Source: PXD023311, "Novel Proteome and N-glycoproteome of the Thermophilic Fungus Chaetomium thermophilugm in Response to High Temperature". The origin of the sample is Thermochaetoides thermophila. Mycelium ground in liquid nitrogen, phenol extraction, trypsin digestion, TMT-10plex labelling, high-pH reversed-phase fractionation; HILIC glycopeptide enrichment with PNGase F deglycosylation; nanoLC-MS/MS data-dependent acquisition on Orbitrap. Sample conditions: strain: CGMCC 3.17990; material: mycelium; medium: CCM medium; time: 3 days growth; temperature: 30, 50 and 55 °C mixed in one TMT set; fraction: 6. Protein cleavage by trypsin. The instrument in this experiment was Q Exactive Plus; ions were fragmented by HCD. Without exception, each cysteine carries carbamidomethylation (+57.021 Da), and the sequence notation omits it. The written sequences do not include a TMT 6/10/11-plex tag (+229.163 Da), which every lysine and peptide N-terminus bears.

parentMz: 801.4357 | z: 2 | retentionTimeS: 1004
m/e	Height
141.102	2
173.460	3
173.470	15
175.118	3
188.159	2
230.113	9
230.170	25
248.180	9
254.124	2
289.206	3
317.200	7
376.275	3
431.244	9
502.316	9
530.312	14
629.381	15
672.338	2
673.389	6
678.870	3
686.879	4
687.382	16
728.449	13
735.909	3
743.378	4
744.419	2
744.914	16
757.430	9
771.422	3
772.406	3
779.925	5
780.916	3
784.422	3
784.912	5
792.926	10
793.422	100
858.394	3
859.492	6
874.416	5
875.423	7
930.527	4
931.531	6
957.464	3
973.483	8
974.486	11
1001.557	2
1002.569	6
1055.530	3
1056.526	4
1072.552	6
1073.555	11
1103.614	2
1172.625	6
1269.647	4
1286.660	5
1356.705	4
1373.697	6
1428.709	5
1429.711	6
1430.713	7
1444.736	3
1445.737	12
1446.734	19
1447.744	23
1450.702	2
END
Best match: SNVVVMAATNRPN (confidence 99%)
Bonds covered: 9 of 12 | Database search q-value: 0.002
What each peak is: 230.113 is y2 | 672.338 is y6 | 743.378 is y7 | 874.416 is y8 | 973.483 is y9 | 1072.552 is y10 | 317.200 is b1 | 431.244 is b2 | 530.312 is b3 | 629.381 is b4 | 728.449 is b5 | 859.492 is b6 | 930.527 is b7 | 1001.557 is b8 | 686.879 is b11^2 | 1055.530 is y10-NH3 | 289.206 is a1 | 502.316 is a3 | 792.926 is parent-NH3^2 | 230.170 is tag ion